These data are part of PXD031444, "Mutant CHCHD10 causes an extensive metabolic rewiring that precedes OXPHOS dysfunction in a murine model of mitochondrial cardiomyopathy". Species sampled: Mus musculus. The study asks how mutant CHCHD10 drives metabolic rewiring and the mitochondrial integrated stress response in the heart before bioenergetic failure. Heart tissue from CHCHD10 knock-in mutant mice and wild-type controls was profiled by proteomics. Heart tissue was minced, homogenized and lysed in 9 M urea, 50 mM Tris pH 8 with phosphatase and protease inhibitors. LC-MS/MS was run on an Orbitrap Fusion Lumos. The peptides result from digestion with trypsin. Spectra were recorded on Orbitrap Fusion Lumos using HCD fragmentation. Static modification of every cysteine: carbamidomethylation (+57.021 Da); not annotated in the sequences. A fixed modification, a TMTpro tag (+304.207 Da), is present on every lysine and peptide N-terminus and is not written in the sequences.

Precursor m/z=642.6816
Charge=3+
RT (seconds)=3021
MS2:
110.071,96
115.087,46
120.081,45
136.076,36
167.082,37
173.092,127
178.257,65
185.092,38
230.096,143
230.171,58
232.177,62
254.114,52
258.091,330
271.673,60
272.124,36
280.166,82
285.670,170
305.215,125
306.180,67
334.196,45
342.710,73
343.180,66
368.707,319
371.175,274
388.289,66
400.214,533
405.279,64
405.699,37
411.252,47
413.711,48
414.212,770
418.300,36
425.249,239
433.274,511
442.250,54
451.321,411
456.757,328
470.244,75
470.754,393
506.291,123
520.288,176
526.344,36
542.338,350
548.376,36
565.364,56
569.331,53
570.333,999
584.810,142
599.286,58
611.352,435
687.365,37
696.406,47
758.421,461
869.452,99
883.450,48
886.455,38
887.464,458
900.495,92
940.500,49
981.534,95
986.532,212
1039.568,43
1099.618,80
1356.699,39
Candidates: {"QHPCLVEFCK": "99%"}
Molecular formula: C73[13C]14H138N18[15N]4O22S2
Theoretical neutral mass: 1925.0149 Da
Precursor error: +4.2 ppm
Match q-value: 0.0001
Organism: Mus musculus
Measured neutral mass: 1925.023 Da
Order not fixed by the main ion series: none
Identified fragments:
451.32 → y1+
611.35 → y2+
306.18 → y2++
758.42 → y3+
887.46 → y4+
986.53 → y5+
1099.62 → y6+
1356.70 → y8+
433.27 → b1+
570.33 → b2+
285.67 → b2++
334.20 → b3++
414.21 → b4++
940.50 → b5+
470.75 → b5++
1039.57 → b6+
520.29 → b6++
584.81 → b7++
869.45 → y4-H2O+
405.70 → b4-NH3++
405.28 → a1+
542.34 → a2+
230.10 → int. PC-CO
258.09 → int. PC
371.18 → int. PCL
470.24 → int. PCLV
599.29 → int. PCLVE
110.07 → immonium H
120.08 → immonium F
305.22 → cleaved tag